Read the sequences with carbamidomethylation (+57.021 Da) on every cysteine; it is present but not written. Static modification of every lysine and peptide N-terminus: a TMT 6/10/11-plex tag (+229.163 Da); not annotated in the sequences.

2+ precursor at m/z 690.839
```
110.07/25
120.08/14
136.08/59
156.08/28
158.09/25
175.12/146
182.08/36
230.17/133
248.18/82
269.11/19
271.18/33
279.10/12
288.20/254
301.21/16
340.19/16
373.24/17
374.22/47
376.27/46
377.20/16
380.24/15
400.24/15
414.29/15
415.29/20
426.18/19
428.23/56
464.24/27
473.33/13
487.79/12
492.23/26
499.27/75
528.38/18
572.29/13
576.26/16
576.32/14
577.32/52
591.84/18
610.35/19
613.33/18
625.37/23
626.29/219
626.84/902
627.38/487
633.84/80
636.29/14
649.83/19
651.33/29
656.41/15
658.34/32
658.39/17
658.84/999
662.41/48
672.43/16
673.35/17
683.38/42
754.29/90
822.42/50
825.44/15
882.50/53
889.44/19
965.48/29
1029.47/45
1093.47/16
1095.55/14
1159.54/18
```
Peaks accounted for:
658.84  prec-64^2
627.38  y5
288.20  y2
175.12  y1
230.17  intact tag
754.29  b4
428.23  b2-64
1029.47  b7-64
271.18  y2-17
464.24  a2
492.23  b2
158.09  y1-17
610.35  y5-17
889.44  y7
377.20  b1
1093.47  b7
340.19  internal-PLE
825.44  y7-64
Proposed sequence: M[+15.9949]DM[+15.9949]DPLELR, probability 99%
Chemical formula: C54[13C]4H98N13[15N]O20S2; Matched intensity: 51%; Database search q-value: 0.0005

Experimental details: The sample comes from Oceanidesulfovibrio marinus. Experimental condition: run type: fraction series; strain: CS1; material: cells. The enzyme used for digestion was trypsin. Which instrument and fragmentation? Q Exactive Plus and HCD.